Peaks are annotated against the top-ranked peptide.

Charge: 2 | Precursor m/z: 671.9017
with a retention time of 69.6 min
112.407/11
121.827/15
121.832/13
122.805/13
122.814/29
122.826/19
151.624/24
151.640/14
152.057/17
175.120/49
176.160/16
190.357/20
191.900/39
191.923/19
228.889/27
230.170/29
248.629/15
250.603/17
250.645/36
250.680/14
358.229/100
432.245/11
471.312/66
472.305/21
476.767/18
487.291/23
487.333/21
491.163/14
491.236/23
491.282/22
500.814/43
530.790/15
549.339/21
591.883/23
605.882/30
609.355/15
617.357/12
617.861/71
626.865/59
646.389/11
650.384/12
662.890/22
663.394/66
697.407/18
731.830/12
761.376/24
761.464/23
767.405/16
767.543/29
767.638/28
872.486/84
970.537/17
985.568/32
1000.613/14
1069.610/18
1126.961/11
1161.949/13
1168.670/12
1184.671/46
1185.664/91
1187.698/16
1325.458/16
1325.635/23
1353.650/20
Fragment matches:
mz,ion
358.229,b1
872.486,y8
663.394,precursor-NH3^2
471.312,b2
175.120,y1
985.568,y9
230.170,cleaved tag
662.890,precursor-H2O^2
697.407,b4
1069.610,b8
970.537,b7
1168.670,b9
646.389,y6
Sequence: [TMT6plex]-QIPETTAVVR [0.99]
Calculated mass: 1341.7819 Da
Mass error: +5.2 ppm
Intensity explained: 30%
Cleavages seen: 6 of 9
Neutral mass: 1341.789 Da

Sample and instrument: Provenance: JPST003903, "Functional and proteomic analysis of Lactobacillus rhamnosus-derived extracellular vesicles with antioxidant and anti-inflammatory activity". In terms of species, the sample is from Lacticaseibacillus rhamnosus. The study compares the proteomes of naturally secreted extracellular vesicles (EVs) and artificially generated cell-derived vesicles (CDVs) from a water kefir isolate of Lactobacillus rhamnosus. The vesicle types were also compared in antioxidant and anti-inflammatory cell assays. Six samples were TMT 6-plex labelled and pooled into one LC-MS/MS run. Enzyme used for proteolysis: trypsin. For these spectra the fragmentation method was HCD.